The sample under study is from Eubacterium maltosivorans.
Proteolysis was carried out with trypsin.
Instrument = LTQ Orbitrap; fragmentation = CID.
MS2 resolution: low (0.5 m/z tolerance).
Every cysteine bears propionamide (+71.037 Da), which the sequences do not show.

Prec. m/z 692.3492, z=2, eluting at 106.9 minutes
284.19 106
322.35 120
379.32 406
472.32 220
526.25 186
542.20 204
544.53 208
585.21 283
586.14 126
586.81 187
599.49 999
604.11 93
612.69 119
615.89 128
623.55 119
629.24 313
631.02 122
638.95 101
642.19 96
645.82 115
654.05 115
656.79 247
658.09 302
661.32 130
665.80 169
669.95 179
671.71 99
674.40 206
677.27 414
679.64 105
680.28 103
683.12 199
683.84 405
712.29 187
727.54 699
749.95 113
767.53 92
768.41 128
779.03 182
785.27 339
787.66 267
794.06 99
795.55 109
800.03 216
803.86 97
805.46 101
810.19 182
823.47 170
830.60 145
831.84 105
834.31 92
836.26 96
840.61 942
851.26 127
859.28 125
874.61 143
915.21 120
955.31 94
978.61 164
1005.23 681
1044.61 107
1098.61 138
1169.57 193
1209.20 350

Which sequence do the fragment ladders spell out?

At charge 2+, a precursor m/z of 692.3492 gives a neutral mass of 1382.684 Da.

From the C-terminus, the y series, with water plus one proton (19.018) as its origin:
y2 322.35: +303.33 = possibly C(+71.04) + E, or F + R, or M(+15.99) + R
y3 379.32: +56.97 = G
y4 542.20: +162.88 = Y
y5 599.49: +57.29 = G
y6 727.54: +128.05 = K/Q
y7 840.61: +113.07 = L/I
y9 1098.61: +258.00 = perhaps E + E
y10 1169.57: +70.96 = A
Step from the last y ion to MH+: 214.12 = possibly D + V, or L/I + T

Partial sequence: <214.12>A<258.00>L(K/Q)GYG<303.33>. Each L may be isoleucine.

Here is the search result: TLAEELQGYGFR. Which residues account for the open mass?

The gap of 214.12 is TL, calculated 214.132.
The gap of 258.00 is EE, calculated 258.085.
The gap of 303.33 is FR, calculated 303.170.
The peptide's calculated mass is 1382.683 Da.

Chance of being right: 99%
Ion assignments: 322.35 y(2), 379.32 y(3), 542.20 y(4), 599.49 y(5), 727.54 y(6), 840.61 y(7), 1098.61 y(9), 1169.57 y(10), 785.27 b(7), 823.47 y(7)-NH3, 526.25 b(5)-H2O, 767.53 b(7)-H2O, 768.41 b(7)-NH3, 1044.61 b(10)-H2O